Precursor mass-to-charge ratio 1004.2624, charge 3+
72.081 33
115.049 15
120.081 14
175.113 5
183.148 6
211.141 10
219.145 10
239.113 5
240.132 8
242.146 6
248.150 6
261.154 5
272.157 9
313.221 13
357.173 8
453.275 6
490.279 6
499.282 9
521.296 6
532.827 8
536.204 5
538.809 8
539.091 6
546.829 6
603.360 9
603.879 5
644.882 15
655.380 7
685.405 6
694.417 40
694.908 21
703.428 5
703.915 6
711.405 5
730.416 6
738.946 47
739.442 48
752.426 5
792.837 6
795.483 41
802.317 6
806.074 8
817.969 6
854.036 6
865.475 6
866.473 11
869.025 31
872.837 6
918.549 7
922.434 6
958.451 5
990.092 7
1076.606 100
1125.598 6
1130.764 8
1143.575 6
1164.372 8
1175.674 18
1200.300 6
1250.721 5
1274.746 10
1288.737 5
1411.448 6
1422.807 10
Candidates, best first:
#1 ALGVGTGVINPILTVALFVVPIGSGLLTYR: 90%
Formula: C142H236N34O37
Explained intensity: 32%
Bond coverage: 9 of 29
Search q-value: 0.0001
Protein: Probable respiratory nitrate reductase subunit cytochrome b-561 (narC, I3R9N1)
Protein's organism: Haloferax mediterranei
Neutral mass: 3009.765 Da
Residues the ladder does not order: A1-G3, V4-T6, G7-V8, I9-L17, G23-R30
Ions assigned:
mz,ion
866.473,y8
490.279,y9 2+
1076.606,y10
538.809,y10 2+
1175.674,y11
1274.746,y12
711.405,y13 2+
242.146,b3
499.282,b6
655.380,b8
865.475,b10-NH3
1288.737,b14-H2O
272.157,int(TVA)
72.081,immonium V
120.081,immonium F

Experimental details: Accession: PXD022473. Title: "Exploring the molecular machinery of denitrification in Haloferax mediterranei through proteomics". Sample: Haloferax mediterranei ATCC 33500. The enzyme used for digestion was trypsin. For these spectra the fragmentation method was CID.